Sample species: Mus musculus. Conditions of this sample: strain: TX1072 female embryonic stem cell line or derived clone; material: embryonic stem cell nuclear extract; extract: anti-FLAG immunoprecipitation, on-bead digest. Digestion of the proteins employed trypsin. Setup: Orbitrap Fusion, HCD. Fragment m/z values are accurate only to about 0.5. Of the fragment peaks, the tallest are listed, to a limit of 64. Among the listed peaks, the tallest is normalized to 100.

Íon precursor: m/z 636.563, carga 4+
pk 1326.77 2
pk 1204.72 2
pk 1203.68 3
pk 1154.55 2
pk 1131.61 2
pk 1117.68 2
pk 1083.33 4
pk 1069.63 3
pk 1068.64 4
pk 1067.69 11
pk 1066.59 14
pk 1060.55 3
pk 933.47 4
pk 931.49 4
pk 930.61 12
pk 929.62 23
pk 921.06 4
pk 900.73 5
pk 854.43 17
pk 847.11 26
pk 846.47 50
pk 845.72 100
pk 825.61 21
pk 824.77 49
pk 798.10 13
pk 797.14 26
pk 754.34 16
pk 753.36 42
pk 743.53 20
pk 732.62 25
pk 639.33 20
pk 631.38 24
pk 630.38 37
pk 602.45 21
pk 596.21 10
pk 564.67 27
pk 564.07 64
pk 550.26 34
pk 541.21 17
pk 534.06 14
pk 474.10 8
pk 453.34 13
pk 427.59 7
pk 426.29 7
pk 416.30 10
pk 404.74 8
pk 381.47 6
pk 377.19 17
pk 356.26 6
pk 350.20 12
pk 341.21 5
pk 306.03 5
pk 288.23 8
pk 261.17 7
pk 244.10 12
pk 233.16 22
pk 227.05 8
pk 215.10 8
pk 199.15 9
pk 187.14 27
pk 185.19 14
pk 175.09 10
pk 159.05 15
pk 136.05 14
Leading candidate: VLHCNADTPEEMHHWITLLQR
Assignment confidence: confident
Molecular formula: C111H171N33O32S2
Monoisotopic mass: 2542.2209 Da
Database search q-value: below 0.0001
Precursor neutral mass: 2542.223 Da
Order not shown by the fragments: V1-H3, N5-D7, E11-M12, T17-L18, L19-Q20
Assignments: {"159.05": "imm. W", "175.09": "y1", "185.19": "a2", "227.05": "b4(2+)", "350.20": "b3", "377.19": "b7(2+)", "416.30": "y3", "427.59": "b8(2+)", "453.34": "b4", "534.06": "y8(2+)", "541.21": "b10(2+)", "550.26": "b5-NH3", "564.07": "y13(3+)", "596.21": "b11-H2O(2+)", "602.45": "y9(2+)", "630.38": "y5", "732.62": "y11(2+)", "743.53": "y6", "753.36": "b7", "754.34": "b7 iso1", "797.14": "y12(2+)", "845.72": "y13(2+)", "854.43": "b8", "929.62": "y7", "930.61": "y7 iso1", "933.47": "b9-H2O", "1066.59": "y8", "1067.69": "y8 iso1", "1203.68": "y9", "1204.72": "y9 iso1"}